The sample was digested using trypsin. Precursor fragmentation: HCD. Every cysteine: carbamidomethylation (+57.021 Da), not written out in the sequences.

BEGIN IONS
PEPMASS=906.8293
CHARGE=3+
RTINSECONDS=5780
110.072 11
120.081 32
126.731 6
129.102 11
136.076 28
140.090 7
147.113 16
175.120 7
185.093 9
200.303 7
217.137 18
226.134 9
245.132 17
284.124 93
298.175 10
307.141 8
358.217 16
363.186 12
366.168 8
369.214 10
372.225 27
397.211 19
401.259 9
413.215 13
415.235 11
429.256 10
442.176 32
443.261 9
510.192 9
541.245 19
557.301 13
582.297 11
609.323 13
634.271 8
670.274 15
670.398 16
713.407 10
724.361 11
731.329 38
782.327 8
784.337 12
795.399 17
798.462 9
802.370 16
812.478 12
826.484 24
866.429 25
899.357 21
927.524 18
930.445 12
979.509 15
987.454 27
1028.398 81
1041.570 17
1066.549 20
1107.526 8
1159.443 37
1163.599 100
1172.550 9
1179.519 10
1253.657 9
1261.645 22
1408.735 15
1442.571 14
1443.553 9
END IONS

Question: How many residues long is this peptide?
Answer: Number of residues: 27.

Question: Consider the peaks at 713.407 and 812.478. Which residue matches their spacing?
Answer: The residue mass of valine (V) is 99.068, which matches the gap of 99.071.

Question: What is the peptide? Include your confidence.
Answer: LMLAVGGAVLGSLQFGYNTGVINAPQK
Match confidence: 0.99

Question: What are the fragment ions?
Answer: 147.113 y1, 372.225 y3, 443.261 y4, 557.301 y5, 670.398 y6, 826.484 y8, 927.524 y9, 1041.570 y10, 1261.645 y12, 1408.735 y13, 245.132 b2, 358.217 b3, 429.256 b4, 713.407 b8, 812.478 b9, 129.102 y1-H2O, 217.137 a2, 401.259 a4, 120.081 imm(F), 136.076 imm(Y)

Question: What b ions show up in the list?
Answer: b2, b3, b4, b8 and b9.

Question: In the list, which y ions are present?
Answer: y1, y3, y4, y5, y6, y8, y9, y10, y12 and y13.